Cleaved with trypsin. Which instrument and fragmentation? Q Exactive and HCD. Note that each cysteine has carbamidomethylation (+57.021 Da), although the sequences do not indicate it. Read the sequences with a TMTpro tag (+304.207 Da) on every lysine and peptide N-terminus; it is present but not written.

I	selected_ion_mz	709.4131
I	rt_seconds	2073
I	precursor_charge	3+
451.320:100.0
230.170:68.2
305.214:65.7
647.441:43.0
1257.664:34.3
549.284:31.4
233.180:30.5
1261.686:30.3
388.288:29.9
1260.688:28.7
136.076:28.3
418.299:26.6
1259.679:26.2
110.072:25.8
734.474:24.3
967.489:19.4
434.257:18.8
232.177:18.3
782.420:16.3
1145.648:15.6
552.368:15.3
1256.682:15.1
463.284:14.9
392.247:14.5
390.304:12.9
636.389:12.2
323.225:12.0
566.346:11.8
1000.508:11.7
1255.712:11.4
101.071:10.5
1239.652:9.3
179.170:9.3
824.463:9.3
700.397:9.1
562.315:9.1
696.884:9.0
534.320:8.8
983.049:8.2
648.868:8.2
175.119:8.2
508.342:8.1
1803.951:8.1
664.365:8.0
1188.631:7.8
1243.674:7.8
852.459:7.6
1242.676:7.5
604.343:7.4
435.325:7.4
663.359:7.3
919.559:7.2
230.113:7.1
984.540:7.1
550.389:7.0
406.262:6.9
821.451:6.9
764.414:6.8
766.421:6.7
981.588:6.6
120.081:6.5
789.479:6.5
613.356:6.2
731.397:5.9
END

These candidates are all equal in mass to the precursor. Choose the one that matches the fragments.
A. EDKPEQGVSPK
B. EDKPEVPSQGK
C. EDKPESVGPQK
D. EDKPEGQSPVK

D: EDKPEGQSPVK. For the b and y ions, the match counts are 10 for A, 10 for B, 8 for C and 12 for D.

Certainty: 99%
Annotation: imm. Q at 101.07, whole tag at 305.21, a1 at 406.26, b1 at 434.26, y1 at 451.32, b2 at 549.28, y2 at 550.39, b5 2+ at 604.34, y3 at 647.44, b7 2+ at 696.88, b8-H2O 2+ at 731.40, y4 at 734.47, y9 2+ at 789.48, y6 at 919.56, b3 at 981.59, y8 at 1145.65